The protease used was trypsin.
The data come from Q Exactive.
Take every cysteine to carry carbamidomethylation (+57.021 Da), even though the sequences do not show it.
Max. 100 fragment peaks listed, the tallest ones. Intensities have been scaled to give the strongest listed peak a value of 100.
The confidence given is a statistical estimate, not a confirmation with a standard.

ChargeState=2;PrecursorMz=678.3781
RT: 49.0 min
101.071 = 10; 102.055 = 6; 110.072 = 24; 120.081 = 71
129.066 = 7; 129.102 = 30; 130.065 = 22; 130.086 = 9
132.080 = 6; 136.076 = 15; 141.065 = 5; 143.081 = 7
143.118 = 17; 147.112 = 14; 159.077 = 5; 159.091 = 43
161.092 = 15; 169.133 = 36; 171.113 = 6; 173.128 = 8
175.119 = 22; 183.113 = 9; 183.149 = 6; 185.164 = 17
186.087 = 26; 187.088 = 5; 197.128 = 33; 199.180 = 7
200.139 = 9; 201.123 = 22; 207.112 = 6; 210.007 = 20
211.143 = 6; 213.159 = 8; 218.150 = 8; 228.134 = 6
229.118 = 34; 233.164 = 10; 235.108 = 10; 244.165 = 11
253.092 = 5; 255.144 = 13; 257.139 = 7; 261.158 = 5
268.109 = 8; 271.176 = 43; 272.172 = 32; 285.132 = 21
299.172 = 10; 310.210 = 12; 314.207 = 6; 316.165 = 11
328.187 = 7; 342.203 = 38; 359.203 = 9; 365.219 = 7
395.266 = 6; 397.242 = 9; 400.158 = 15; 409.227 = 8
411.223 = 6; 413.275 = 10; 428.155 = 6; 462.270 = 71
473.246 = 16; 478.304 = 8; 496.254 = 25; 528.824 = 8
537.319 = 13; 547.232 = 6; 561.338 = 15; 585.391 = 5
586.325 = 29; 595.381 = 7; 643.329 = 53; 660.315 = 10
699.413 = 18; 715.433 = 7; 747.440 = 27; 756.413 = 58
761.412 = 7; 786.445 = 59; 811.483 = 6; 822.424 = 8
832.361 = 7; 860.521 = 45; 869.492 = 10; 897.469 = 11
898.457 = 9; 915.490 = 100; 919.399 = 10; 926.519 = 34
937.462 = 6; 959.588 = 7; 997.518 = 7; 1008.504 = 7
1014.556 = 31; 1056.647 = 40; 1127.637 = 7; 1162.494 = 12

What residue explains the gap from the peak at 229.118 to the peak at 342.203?
Delta = 113.085; match: leucine or isoleucine (L/I) (residue mass 113.084).

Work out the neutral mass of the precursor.
Take the m/z, subtract 1.00728, multiply what remains by 2, and you get 1354.742 Da.

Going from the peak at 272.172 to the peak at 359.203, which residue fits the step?
Gap 87.031: serine (S), residue mass 87.032.

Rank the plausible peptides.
{"LDLVESILNSPR": "very high"}

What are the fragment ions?
175.119 y1 | 272.172 y2 | 359.203 y3 | 473.246 y4 | 586.325 y5 | 699.413 y6 | 786.445 y7 | 915.490 y8 | 1014.556 y9 | 1127.637 y10 | 229.118 b2 | 342.203 b3 | 255.144 y2-NH3 | 897.469 y8-H2O | 898.457 y8-NH3 | 201.123 a2 | 314.207 a3 | 328.187 internal DLV | 102.055 imm(E)

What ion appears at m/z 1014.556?
At m/z 1014.556 the ion is y9, which denotes the last 9 residues (VESILNSPR), charge 1+.

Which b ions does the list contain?
b2 and b3.

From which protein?
Proteasome/cyclosome repeat-containing protein (TGGT1_263060, S7UY70), residues 41 to 52.

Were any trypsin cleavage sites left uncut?
No.